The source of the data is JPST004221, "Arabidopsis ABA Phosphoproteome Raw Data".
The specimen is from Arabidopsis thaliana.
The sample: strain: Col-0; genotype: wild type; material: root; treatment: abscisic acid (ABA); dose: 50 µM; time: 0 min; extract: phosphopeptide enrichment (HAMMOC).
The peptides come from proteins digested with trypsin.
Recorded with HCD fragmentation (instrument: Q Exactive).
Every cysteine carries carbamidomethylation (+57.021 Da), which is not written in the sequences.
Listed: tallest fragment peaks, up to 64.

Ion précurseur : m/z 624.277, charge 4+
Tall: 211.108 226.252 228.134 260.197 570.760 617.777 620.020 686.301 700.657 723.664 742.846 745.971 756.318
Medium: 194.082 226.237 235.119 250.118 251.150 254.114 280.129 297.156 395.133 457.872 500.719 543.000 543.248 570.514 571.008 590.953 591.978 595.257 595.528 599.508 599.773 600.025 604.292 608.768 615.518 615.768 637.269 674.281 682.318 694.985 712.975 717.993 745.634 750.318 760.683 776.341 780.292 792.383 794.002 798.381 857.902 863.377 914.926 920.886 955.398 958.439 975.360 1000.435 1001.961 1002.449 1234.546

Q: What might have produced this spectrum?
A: VQS[+79.9663]PSSNMVIHPHHSGDNDDIK (confidence 0.98)

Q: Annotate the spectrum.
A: 211.108 [b_2-NH3], 228.134 [b_2], 235.119 [internal HP], 251.150 [internal IH], 260.197 [y_2], 297.156 [b_3-H3PO4], 395.133 [b_3], 457.872 [y_12 3+], 500.719 [y_9 2+], 599.508 [y_21 4+], 604.292 [y_5], 608.768 [y_11-H2O 2+], 617.777 [y_11 2+], 620.020 [precursor-NH3 4+], 682.318 [b_7-H3PO4], 686.301 [y_12 2+], 700.657 [y_19 3+], 742.846 [y_13 2+], 745.634 [b_20 3+], 745.971 [b_20 3+ 13C], 756.318 [y_20 3+], 776.341 [y_7], 780.292 [b_7], 792.383 [y_14 2+], 857.902 [y_15 2+], 863.377 [y_8], 914.926 [y_16 2+], 958.439 [y_17 2+], 1000.435 [y_9], 1001.961 [y_18 2+], 1234.546 [y_11]